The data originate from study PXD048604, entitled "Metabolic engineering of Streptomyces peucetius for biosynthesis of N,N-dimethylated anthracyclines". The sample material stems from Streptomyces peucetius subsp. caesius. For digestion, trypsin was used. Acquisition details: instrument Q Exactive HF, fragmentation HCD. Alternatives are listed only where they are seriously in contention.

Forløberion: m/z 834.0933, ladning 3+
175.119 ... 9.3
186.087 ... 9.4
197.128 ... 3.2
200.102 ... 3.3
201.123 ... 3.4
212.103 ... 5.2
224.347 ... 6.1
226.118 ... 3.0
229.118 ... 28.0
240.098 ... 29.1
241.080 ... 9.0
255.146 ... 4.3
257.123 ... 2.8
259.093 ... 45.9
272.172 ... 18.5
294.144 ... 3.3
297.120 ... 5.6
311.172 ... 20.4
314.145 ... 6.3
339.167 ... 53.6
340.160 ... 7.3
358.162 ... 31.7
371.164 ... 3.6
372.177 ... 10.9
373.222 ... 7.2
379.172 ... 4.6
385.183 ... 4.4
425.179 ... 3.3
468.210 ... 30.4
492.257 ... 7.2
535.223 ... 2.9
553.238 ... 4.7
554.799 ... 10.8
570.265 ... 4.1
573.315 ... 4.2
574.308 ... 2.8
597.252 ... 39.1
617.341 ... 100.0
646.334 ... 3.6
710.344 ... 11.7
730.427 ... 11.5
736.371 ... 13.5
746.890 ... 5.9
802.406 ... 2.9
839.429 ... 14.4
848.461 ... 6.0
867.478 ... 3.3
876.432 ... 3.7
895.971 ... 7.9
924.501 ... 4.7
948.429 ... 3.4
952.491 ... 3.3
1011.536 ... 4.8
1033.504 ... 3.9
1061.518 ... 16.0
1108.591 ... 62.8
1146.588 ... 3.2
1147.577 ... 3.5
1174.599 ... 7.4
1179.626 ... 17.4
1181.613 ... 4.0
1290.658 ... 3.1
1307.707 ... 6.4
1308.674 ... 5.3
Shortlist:
- [Gln->pyro-Glu]-QQVEEIIGQGQQAPSGHIPFTPR (firm)
Calculated mass: 2499.2506 Da
Share of listed intensity explained: 82%
What each peak is:
175.119 ... 9.3 y_1+
186.087 ... 9.4 int. GQ
197.128 ... 3.2 unassigned
200.102 ... 3.3 int. QA
201.123 ... 3.4 int. VE-CO
212.103 ... 5.2 a_2+
224.347 ... 6.1 unassigned
226.118 ... 3.0 unassigned
229.118 ... 28.0 int. VE
240.098 ... 29.1 b_2+
241.080 ... 9.0 int. EE-H2O
255.146 ... 4.3 y_2-NH3+
257.123 ... 2.8 int. QQ
259.093 ... 45.9 int. EE
272.172 ... 18.5 y_2+
294.144 ... 3.3 unassigned
297.120 ... 5.6 unassigned
311.172 ... 20.4 a_3+
314.145 ... 6.3 int. QGQ
339.167 ... 53.6 b_3+
340.160 ... 7.3 unassigned
358.162 ... 31.7 int. VEE
371.164 ... 3.6 unassigned
372.177 ... 10.9 int. EEI
373.222 ... 7.2 y_3+
379.172 ... 4.6 int. PSGH
385.183 ... 4.4 int. GQQA
425.179 ... 3.3 unassigned
468.210 ... 30.4 b_4+
492.257 ... 7.2 int. PSGHI
535.223 ... 2.9 unassigned
553.238 ... 4.7 unassigned
554.799 ... 10.8 y_10++
570.265 ... 4.1 unassigned
573.315 ... 4.2 unassigned
574.308 ... 2.8 unassigned
597.252 ... 39.1 b_5+
617.341 ... 100.0 y_5+
646.334 ... 3.6 unassigned
710.344 ... 11.7 b_6+
730.427 ... 11.5 y_6+
736.371 ... 13.5 unassigned
746.890 ... 5.9 y_14++
802.406 ... 2.9 y_15-NH3++
839.429 ... 14.4 y_16++
848.461 ... 6.0 unassigned
867.478 ... 3.3 y_7+
876.432 ... 3.7 unassigned
895.971 ... 7.9 y_17++
924.501 ... 4.7 y_8+
948.429 ... 3.4 unassigned
952.491 ... 3.3 unassigned
1011.536 ... 4.8 y_9+
1033.504 ... 3.9 unassigned
1061.518 ... 16.0 unassigned
1108.591 ... 62.8 y_10+
1146.588 ... 3.2 unassigned
1147.577 ... 3.5 unassigned
1174.599 ... 7.4 unassigned
1179.626 ... 17.4 y_11+
1181.613 ... 4.0 unassigned
1290.658 ... 3.1 y_12-NH3+
1307.707 ... 6.4 unassigned
1308.674 ... 5.3 unassigned